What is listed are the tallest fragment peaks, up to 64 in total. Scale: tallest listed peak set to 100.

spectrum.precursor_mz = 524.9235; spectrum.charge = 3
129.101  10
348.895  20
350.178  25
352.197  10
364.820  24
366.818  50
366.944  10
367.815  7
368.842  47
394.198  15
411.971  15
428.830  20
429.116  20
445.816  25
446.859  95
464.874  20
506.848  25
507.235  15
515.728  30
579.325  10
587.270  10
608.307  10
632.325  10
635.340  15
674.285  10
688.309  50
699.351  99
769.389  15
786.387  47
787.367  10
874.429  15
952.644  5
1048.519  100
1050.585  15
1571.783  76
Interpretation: TVKEDDVSPM(+15.99)NPPK - about even
Peaks accounted for:
350.18  y6 2+
394.20  b7 2+
688.31  b6
699.35  y6
786.39  y7
874.43  b8

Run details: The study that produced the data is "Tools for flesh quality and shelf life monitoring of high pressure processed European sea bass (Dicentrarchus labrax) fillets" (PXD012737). The sample derives from Dicentrarchus labrax. Experimental condition: run type: pooled QC. The digest was prepared with trypsin. Run on TripleTOF 5600.